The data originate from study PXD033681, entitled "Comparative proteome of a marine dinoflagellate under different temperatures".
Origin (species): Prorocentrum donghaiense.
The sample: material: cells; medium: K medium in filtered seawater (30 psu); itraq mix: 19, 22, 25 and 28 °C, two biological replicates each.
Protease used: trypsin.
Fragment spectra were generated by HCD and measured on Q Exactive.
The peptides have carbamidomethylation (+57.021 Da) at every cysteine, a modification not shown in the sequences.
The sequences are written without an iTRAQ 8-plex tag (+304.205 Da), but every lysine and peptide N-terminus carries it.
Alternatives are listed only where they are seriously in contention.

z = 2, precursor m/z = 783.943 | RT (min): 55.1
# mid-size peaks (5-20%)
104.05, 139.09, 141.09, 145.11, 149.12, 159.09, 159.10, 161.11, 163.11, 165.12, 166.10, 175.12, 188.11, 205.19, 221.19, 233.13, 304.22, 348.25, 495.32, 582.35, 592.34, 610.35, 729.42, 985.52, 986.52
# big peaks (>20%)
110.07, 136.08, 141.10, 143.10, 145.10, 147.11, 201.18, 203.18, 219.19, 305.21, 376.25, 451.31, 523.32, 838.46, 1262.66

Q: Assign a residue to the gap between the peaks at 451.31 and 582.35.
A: Observed 131.04, residue mass 131.04, matched to methionine (M).

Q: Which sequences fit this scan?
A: AFSLDFMK (prob. 99%)

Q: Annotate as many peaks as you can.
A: 104.05 Imm-M | 305.21 tag ion | 348.25 a1 | 376.25 b1 | 451.31 y1 | 495.32 a2 | 523.32 b2 | 582.35 y2 | 592.34 b3-H2O | 610.35 b3 | 729.42 y3 | 838.46 b5 | 985.52 b6 | 986.52 b6 13C

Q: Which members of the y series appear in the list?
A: y1, y2 and y3.

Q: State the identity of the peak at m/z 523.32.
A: Peak at m/z 523.32, assigned b2: the first 2 residues (AF), charge 1+.